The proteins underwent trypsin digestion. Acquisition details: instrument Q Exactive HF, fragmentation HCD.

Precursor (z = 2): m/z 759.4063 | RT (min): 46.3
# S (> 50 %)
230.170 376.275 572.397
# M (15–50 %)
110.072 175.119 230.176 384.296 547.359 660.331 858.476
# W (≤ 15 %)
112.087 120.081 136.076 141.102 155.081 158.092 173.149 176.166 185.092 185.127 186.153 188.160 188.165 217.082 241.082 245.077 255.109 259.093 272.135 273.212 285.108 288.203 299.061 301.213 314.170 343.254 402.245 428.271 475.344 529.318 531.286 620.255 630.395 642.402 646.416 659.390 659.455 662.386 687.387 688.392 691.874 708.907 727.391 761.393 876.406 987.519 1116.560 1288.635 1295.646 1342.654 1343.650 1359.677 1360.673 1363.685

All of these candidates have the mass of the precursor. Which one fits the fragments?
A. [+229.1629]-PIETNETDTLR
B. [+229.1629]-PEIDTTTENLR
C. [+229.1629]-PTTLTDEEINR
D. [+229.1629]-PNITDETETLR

Candidate C. The counts of b and y ions that match are 2 for A, 6 for B, 11 for C and 2 for D.

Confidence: 0.99
Annotated peaks: 112.087: imm(R-NH3); 158.092: y1-NH3; 175.119: y1; 230.170: cleaved tag; 272.135: y2-NH3; 402.245: y3; 428.271: b2; 529.318: b3; 531.286: y4; 642.402: b4; 660.331: y5; 858.476: b6; 876.406: y7; 987.519: b7; 1116.560: b8